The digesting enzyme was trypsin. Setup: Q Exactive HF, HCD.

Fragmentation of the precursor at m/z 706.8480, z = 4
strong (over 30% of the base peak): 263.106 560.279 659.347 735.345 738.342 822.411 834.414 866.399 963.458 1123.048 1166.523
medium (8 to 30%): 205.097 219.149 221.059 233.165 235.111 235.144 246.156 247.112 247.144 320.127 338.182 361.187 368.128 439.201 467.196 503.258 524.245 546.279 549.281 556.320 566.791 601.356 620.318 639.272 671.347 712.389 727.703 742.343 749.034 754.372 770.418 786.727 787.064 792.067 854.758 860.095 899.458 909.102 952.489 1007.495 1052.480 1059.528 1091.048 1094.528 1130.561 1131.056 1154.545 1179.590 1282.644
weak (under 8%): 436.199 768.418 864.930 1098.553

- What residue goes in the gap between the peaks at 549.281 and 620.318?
  The gap comes to 71.037. The residue that fits is alanine (A), residue mass 71.037.

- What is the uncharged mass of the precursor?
  The neutral mass is 2823.363 Da, from (m/z − 1.00728) × 4.

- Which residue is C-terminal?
  Arginine [R].

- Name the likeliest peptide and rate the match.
  VM[+31.9898]GFIGGTSDRPAPISDKEVDAIM[+15.9949]NR
Conf.: highly likely
Lower-ranked matches: none close

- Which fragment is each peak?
  y3	436.199
y4	549.281
y5	620.318
y6	735.345
y7	834.414
y8	963.458
y9^2+	546.279
y20^2+	1094.528
y21^2+	1123.048
y21^3+	749.034
y22^2+	1179.590
y22^3+	786.727
y24^3+	854.758
y25^3+	909.102
b2	263.106
b3	320.127
b4	467.196
y5-CH4SO	556.320
y6-CH4SO	671.347
y7-CH4SO	770.418
y8-CH4SO	899.458
y21-CH4SO^2+	1091.048
a2	235.111
a4	439.201
int M[+31.9898]GF	368.128
y22^3+ iso1	787.064

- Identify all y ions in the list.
  y3, y4, y5, y6, y7, y8, y9, y20, y21, y22, y24 and y25.

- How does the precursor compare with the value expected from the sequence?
  The theoretical m/z is 706.8456, which gives an error of +3.5 ppm.

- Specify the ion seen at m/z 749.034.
  It is y21^3+ at m/z 749.034: the last 21 residues (GGTSDRPAPISDKEVDAIMNR), charge 3+.